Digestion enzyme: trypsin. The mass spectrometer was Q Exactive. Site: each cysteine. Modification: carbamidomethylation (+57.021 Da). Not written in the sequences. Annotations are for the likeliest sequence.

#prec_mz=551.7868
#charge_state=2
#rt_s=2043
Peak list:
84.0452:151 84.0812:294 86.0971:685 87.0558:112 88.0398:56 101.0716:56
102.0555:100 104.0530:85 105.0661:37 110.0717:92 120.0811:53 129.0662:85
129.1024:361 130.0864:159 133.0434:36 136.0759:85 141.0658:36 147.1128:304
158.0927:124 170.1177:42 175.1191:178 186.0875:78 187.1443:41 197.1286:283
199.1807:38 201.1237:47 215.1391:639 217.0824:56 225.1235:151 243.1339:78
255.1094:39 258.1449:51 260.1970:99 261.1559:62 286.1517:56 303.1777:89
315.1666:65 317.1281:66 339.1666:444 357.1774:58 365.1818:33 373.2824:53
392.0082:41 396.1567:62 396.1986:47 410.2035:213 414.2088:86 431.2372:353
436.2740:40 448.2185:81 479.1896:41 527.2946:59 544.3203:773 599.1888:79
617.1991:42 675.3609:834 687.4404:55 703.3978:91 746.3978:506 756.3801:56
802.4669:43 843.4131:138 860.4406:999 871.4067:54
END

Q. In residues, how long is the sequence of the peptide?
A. Peptide length = 9 residues.

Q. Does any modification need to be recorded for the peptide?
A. None to report.

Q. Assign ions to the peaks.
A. 175.1191 y1; 303.1777 y2; 431.2372 y3; 544.3203 y4; 675.3609 y5; 746.3978 y6; 860.4406 y7; 243.1339 b2; 357.1774 b3; 158.0927 y1-17; 286.1517 y2-17; 414.2088 y3-17; 527.2946 y4-17; 843.4131 y7-17; 225.1235 b2-18; 339.1666 b3-18; 410.2035 b4-18; 102.0555 a1; 215.1391 a2; 186.0875 internal-NA; 317.1281 internal-NAM; 84.0452 immonium E-18; 86.0971 immonium L/I; 87.0558 immonium N; 101.0716 immonium Q; 104.0530 immonium M

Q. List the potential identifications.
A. EINAMIQQR, very high

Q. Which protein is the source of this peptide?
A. Hydrolase, alpha/beta domain protein (FUT82_13845, A0A0B7GUP8, Treponema phagedenis), residues 94 to 102.

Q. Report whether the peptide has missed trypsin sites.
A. No missed sites.

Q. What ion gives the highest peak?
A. It is y7 at m/z 860.4406: the last 7 residues (NAMIQQR), charge 1+.